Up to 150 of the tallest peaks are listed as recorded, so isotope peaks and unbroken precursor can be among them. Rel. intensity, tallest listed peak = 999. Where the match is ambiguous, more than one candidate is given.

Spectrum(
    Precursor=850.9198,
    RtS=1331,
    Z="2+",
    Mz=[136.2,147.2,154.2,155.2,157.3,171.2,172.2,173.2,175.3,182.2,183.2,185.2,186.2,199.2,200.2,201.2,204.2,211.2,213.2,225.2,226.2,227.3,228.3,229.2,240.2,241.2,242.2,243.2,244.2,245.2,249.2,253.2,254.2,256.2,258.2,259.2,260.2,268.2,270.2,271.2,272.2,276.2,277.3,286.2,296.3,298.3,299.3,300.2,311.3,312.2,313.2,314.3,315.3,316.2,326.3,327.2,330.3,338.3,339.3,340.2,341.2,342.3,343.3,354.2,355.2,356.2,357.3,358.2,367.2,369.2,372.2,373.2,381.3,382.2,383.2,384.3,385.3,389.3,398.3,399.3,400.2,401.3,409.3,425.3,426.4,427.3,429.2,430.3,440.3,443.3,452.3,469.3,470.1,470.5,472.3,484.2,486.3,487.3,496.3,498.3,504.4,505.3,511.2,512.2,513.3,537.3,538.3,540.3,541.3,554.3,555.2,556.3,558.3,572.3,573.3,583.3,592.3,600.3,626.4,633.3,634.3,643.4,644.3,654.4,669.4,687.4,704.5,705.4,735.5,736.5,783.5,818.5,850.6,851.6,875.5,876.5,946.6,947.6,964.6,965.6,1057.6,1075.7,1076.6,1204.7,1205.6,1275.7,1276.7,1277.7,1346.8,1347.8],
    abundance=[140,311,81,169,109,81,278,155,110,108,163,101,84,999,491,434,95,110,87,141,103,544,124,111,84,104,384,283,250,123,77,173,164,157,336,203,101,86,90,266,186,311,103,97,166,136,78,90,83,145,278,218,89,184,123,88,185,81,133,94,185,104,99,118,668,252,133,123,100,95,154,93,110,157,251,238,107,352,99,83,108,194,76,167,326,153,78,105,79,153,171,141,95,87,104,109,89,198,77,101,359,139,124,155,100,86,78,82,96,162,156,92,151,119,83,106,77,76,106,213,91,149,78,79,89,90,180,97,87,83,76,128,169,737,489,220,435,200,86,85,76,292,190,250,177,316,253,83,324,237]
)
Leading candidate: LLQAAEEAGNAEDIEK (99%)
PTMs: none | Molecular formula: C71H117N19O29 | Calculated mass: 1699.8265 Da | Precursor error: -0.8 ppm | Matched intensity: 36% | Backbone bonds with an ion: 14 of 15 | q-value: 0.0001 | From protein: Flap endonuclease 1 (412308, A0A7M7GM28) | Location: 110-125 | Residues the ladder does not order: none
Interpreted peaks:
* 147.2 = y1
* 199.2 = a2
* 227.3 = b2
* 258.2 = y2-H2O
* 276.2 = y2
* 338.3 = b3-NH3
* 355.2 = b3
* 389.3 = y3
* 409.3 = b4-NH3
* 426.4 = b4
* 429.2 = y8-H2O 2+
* 487.3 = y4-NH3
* 504.4 = y4
* 505.3 = y4 isotope
* 626.4 = b6
* 633.3 = y5
* 634.3 = y5 isotope
* 704.5 = y6
* 705.4 = y6 isotope
* 818.5 = y7
* 875.5 = y8
* 876.5 = y8 isotope
* 946.6 = y9
* 947.6 = y9 isotope
* 1057.6 = y10-H2O
* 1075.7 = y10
* 1076.6 = y10 isotope
* 1204.7 = y11
* 1205.6 = y11 isotope
* 1275.7 = y12
* 1276.7 = y12 isotope
* 1346.8 = y13
* 1347.8 = y13 isotope

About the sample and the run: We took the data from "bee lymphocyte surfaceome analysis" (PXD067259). Taxonomy: Apis mellifera. Hemolymph hemocytes pelleted, washed with EDTA-DPBS or EDTA-ABC, cell-surface shaving with trypsin 1 h at 37°C, supernatant further digested 16 h, Omix tip cleanup; nano LC (uPAC column) on Orbitrap Exploris 240, 60 min DDA shotgun. Sample conditions: material: hemocytes; extract: cell-surface tryptic shaving peptides. The digest was prepared with trypsin. Instrument used: Orbitrap Exploris 240. Fragmentation used: HCD. Fragment m/z values are accurate only to about 0.5.